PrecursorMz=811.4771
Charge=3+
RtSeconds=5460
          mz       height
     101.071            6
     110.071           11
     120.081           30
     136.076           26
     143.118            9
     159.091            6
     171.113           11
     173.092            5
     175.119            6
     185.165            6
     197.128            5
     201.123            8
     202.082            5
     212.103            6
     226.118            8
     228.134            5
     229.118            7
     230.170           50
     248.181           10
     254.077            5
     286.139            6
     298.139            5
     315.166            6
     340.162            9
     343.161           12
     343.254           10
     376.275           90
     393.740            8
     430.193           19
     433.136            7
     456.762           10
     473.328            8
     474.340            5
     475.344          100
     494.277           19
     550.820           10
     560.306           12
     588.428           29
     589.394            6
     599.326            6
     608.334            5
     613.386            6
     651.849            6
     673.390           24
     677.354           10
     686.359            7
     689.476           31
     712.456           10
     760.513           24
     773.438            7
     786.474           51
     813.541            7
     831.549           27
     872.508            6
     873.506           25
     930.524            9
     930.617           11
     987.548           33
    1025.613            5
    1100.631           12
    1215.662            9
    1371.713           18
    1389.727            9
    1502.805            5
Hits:
1. [TMT6plex]-IGC[Carbamidomethyl]LLSGGLDSSLVAATLVK[TMT6plex]: almost certain
Modifications: a TMT 6/10/11-plex tag on the N-terminus, carbamidomethylation on C3 and a TMT 6/10/11-plex tag on K20
Molecular formula: C102[13C]8H192N24[15N]2O32S
Monoisotopic mass: 2431.4126 Da
Precursor mass error: -1.3 ppm
Share of listed intensity explained: 69%
Bond coverage: 17 of 19
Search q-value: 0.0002
From protein: Asparagine synthetase [glutamine-hydrolyzing] (ASNS, I3KUD9)
Location: 260-279
Protein's organism: Oreochromis niloticus
Order taken from the database: G2-C3
Peak identities:
376.275: y1 +K[TMT6plex]
475.344: y2 +V
588.428: y3 +L
689.476: y4 +T
760.513: y5 +A
831.549: y6 +A
930.617: y7 +V
343.254: b1 +[TMT6plex]-I
560.306: b3 +GC[Carbamidomethyl]
673.390: b4 +L
786.474: b5 +L
873.506: b6 +S
930.524: b7 +G
987.548: b8 +G
1100.631: b9 +L
1215.662: b10 +D
1389.727: b12 +SS
1502.805: b13 +L
813.541: y6-18
1371.713: b12-18
143.118: internal GL-28
171.113: internal GL
173.092: internal AT
201.123: internal LS
202.082: internal SGG
228.134: internal GGL
229.118: internal LD
286.139: internal GLD
315.166: internal LSGG
343.161: internal GGLD
230.170: cleaved tag

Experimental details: Source species: Oreochromis niloticus niloticus. Experimental condition: fraction: 10. Proteolysis: trypsin. For these measurements the instrument was Q Exactive and fragmentation was done by HCD.